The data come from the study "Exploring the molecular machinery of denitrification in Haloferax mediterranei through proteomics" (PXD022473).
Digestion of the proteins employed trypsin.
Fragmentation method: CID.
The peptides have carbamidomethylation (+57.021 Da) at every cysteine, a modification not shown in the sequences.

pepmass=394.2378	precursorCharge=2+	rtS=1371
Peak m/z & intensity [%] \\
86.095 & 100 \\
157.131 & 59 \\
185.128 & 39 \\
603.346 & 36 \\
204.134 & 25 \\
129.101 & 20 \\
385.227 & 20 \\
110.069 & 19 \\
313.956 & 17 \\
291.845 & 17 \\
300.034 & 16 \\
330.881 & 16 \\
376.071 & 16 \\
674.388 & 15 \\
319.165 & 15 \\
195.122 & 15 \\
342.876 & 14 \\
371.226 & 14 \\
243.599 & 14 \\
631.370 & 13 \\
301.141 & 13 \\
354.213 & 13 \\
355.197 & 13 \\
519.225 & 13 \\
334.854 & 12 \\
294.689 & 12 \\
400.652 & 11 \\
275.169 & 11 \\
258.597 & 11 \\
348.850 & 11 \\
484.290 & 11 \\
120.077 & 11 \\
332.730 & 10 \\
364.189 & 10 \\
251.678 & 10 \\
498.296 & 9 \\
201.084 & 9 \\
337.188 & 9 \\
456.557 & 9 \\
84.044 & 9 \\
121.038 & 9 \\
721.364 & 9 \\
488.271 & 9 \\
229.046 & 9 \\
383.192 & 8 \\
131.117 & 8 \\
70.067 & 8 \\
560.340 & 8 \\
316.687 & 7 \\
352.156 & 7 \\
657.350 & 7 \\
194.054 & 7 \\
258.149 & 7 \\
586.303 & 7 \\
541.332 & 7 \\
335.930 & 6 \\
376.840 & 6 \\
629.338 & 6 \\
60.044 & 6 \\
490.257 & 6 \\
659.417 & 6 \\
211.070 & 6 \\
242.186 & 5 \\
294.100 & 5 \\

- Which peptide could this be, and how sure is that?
  LAIK[Carbamyl]DGK, 0.90

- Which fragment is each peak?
  86.10 is imm L/I | 129.10 is y1-H2O | 157.13 is a2 | 185.13 is b2 | 204.13 is y2 | 319.17 is y3 | 385.23 is p-H2O^2+ | 490.26 is y4 | 603.35 is y5 | 657.35 is y6-NH3 | 674.39 is y6

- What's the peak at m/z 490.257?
  The ion at m/z 490.257 is y4, corresponding to the last 4 residues (KDGK), charge 1+.